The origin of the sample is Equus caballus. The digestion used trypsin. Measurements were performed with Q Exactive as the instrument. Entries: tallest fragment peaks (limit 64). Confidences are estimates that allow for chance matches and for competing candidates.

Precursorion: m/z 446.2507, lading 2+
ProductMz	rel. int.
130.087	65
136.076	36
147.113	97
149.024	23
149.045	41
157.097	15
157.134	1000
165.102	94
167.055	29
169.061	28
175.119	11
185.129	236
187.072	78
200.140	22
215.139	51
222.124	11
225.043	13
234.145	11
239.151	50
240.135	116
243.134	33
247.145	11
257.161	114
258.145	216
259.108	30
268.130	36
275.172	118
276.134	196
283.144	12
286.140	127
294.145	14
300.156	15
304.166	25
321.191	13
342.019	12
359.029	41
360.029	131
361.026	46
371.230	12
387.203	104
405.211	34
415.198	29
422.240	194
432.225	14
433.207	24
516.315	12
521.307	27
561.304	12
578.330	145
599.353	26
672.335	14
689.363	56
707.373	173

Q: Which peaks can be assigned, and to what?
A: 147.113 y1, 275.172 y2, 422.240 y3, 521.307 y4, 578.330 y5, 707.373 y6, 185.129 b2, 130.087 y1-17, 257.161 y2-18, 258.145 y2-17, 405.211 y3-17, 561.304 y5-17, 689.363 y6-18, 157.134 a2, 157.097 internal GV, 169.061 internal EG-18, 187.072 internal EG, 215.139 internal LE-28, 243.134 internal LE, 247.145 internal VF, 268.130 internal EGV-18, 276.134 internal FQ, 286.140 internal EGV, 300.156 internal LEG, 304.166 internal GVF, 432.225 internal GVFQ, 433.207 internal EGVF

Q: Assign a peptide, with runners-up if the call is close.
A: ALEGVFQK
Est. probability: 99%

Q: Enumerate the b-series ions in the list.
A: b2.

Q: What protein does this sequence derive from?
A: BPI fold containing family A member 2 (BPIFA2, F7DU87), residues 50 to 57 (shared; other genes: 1).